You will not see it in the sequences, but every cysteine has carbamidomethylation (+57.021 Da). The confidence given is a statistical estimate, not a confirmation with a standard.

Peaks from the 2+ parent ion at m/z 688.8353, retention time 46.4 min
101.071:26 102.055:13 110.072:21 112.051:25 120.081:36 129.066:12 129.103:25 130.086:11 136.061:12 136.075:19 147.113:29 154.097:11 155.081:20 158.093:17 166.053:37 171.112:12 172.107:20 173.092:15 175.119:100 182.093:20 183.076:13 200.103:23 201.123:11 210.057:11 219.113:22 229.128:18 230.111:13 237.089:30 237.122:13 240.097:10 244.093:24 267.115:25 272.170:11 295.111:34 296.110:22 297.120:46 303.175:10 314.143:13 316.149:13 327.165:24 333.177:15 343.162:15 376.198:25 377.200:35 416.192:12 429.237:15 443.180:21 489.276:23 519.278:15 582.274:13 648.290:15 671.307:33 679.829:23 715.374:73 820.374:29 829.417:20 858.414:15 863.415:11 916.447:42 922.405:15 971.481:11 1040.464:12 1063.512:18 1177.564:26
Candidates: {"QANFSNPESVQR": "high"}
Elemental formula: C57H89N19O21
Bonds covered: 8 of 11
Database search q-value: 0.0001
Protein: Exocyst complex component 1 (sec-3, Q20678)
Order taken from the database: Q1-A2, P7-E8, S9-V10
Fragment annotation:
101.071 26 a1
102.055 13 imm(E)
110.072 21 n/a
112.051 25 n/a
120.081 36 imm(F)
129.066 12 n/a
129.103 25 n/a
130.086 11 n/a
136.061 12 n/a
136.075 19 n/a
147.113 29 n/a
154.097 11 n/a
155.081 20 n/a
158.093 17 y1-17
166.053 37 n/a
171.112 12 n/a
172.107 20 a2
173.092 15 n/a
175.119 100 y1
182.093 20 b2-18
183.076 13 b2-17
200.103 23 b2
201.123 11 n/a
210.057 11 n/a
219.113 22 n/a
229.128 18 n/a
230.111 13 n/a
237.089 30 n/a
237.122 13 n/a
240.097 10 n/a
244.093 24 n/a
267.115 25 n/a
272.170 11 n/a
295.111 34 n/a
296.110 22 n/a
297.120 46 b3-17
303.175 10 y2
314.143 13 b3
316.149 13 internal ESV
327.165 24 n/a
333.177 15 n/a
343.162 15 n/a
376.198 25 n/a
377.200 35 n/a
416.192 12 n/a
429.237 15 n/a
443.180 21 n/a
489.276 23 y4
519.278 15 n/a
582.274 13 n/a
648.290 15 n/a
671.307 33 n/a
679.829 23 parent-18^2
715.374 73 y6
820.374 29 n/a
829.417 20 y7
858.414 15 n/a
863.415 11 n/a
916.447 42 y8
922.405 15 n/a
971.481 11 n/a
1040.464 12 n/a
1063.512 18 y9
1177.564 26 y10

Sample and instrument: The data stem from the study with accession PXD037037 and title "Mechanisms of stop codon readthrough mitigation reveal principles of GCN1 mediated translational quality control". The study covers Caenorhabditis elegans and Homo sapiens. The enzyme used for digestion was trypsin. The instrument in this experiment was Q Exactive HF; ions were fragmented by HCD.